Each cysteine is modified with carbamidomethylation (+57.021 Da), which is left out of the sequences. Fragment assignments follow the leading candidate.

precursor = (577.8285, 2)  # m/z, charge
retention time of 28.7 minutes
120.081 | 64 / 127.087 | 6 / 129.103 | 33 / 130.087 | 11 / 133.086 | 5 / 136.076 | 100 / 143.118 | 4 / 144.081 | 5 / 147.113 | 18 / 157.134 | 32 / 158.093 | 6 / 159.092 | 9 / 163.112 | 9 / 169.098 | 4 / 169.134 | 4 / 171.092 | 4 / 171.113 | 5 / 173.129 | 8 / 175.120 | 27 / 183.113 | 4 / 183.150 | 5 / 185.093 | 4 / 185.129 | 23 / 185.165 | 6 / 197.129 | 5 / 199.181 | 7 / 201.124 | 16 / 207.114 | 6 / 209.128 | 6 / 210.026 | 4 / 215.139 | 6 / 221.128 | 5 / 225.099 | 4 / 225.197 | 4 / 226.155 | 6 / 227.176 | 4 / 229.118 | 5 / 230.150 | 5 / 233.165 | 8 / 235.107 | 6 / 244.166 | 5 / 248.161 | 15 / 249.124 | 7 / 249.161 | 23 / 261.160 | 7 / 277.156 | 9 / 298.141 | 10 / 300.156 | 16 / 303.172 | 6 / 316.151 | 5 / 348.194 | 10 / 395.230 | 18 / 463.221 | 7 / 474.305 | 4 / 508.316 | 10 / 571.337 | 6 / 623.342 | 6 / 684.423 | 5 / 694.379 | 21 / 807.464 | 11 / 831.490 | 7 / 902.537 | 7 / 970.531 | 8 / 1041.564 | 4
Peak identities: 147.113 y1+ +K | 248.161 y2+ +T | 395.230 y3+ +F | 508.316 y4+ +I | 623.342 y5+ +D | 694.379 y6+ +A | 807.464 y7+ +L | 970.531 y8+ +Y | 1041.564 y9+ +A | 185.129 b2+ +LA | 348.194 b3+ +Y | 129.103 y1-H2O+ | 130.087 y1-NH3+ | 230.150 y2-H2O+ | 303.172 y5-H2O++ | 157.134 a2+ | 201.124 int(DI-CO) | 207.114 int(AY-CO) | 221.128 int(FT-CO) | 229.118 int(DI) | 233.165 int(IF-CO) | 235.107 int(AY) | 249.124 int(FT) | 249.161 int(YL-CO) | 261.160 int(IF) | 277.156 int(YL) | 300.156 int(LAD) | 463.221 int(YLAD) | 120.081 imm(F) | 136.076 imm(Y)
Match: LAYLADIFTK
Est. probability: 99%
Monoisotopic mass: 1153.6383 Da | Precursor error: +3.6 ppm | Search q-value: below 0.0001 | Source protein: Zinc finger BED domain-containing protein 5 (ZBED5, Q49AG3) | Protein positions: 474-483 | Protein's organism: Homo sapiens | Order not fixed by the main ion series: none

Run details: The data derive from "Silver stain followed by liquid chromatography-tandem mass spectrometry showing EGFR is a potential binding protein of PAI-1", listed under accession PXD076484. Material from Homo sapiens was analysed. Sample conditions: strain: Panc-1; material: pancreatic ductal adenocarcinoma cells; treatment: pull-down with bait Flag-PAI-1; extract: anti-Flag immunoprecipitate. enzyme=trypsin. Spectra from Q Exactive Plus, fragmentation method HCD.